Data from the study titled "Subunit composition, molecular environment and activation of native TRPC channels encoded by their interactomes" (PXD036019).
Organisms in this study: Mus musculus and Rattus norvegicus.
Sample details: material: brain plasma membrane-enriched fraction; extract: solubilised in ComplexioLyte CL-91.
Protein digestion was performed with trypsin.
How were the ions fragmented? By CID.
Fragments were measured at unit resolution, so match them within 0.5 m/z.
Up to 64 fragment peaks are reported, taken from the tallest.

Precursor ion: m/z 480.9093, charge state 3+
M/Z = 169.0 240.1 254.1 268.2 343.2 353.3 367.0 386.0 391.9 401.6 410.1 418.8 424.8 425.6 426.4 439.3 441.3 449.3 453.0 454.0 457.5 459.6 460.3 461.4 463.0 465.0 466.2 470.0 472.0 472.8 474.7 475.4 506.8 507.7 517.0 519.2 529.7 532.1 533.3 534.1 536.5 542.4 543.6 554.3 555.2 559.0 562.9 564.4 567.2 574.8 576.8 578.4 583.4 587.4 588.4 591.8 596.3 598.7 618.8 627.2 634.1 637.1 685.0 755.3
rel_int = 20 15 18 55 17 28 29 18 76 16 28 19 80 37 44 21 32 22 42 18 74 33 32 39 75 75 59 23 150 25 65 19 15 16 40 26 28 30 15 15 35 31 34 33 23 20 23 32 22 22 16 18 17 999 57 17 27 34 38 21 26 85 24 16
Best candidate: APVPGAQ(+0.98)NSSEARR
Est. probability: 0.65
Close rivals: APVPGAQN(+0.98)SSEARR (confidence 0.35)
Protein match: Stomatin-like protein 2, mitochondrial (Stoml2, Q4FZT0) | Position in protein: 322-335 | Organism: Rattus norvegicus | Measured neutral mass: 1439.706 Da
Assignments (top candidate): 268.2 [b3], 424.8 [y12^3+], 587.4 [y11^2+], 637.1 [y12^2+]